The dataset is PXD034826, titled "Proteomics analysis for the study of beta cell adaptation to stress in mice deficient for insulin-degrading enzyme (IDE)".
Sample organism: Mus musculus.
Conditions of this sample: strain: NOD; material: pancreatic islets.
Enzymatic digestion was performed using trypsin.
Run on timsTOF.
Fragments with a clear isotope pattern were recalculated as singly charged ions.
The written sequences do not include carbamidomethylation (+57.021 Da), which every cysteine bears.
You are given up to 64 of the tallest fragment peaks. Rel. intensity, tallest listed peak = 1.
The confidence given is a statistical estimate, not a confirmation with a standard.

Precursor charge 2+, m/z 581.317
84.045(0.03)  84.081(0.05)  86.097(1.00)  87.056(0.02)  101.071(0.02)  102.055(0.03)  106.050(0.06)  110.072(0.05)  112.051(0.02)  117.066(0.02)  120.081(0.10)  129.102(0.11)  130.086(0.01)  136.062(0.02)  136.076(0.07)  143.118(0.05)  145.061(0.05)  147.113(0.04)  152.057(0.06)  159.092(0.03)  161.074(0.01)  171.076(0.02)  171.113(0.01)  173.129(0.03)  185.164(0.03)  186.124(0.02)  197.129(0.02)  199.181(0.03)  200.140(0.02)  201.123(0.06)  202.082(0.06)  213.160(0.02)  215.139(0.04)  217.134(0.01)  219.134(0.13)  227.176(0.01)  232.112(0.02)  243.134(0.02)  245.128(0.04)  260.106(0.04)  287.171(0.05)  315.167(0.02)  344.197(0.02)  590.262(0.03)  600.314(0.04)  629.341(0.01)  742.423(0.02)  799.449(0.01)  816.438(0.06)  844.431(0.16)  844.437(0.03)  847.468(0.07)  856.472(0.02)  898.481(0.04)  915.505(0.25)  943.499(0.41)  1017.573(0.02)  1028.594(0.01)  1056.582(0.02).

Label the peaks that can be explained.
[(84.045, "imm(E-18)"), (86.097, "imm(L/I)"), (102.055, "imm(E)"), (106.050, "y1"), (117.066, "a2"), (120.081, "imm(F)"), (143.118, "int GI-28"), (145.061, "b2"), (171.113, "int GI"), (185.164, "int VL-28"), (201.123, "y2-18"), (202.082, "b3"), (213.160, "int VL"), (215.139, "int IE-28"), (217.134, "int PF-28"), (219.134, "y2"), (243.134, "int IE"), (245.128, "int PF"), (287.171, "a4"), (315.167, "b4"), (344.197, "int PFV"), (600.314, "b6"), (816.438, "a8"), (844.431, "b8"), (847.468, "y7"), (915.505, "a9"), (943.499, "b9"), (1017.573, "y9"), (1028.594, "a10"), (1056.582, "b10")]

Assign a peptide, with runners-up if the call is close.
SGGIERPFVLS, probability 99%

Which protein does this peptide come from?
Neutral alpha-glucosidase AB (Ganab, Q8BHN3), residues 591 to 601.

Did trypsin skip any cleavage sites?
No site was missed.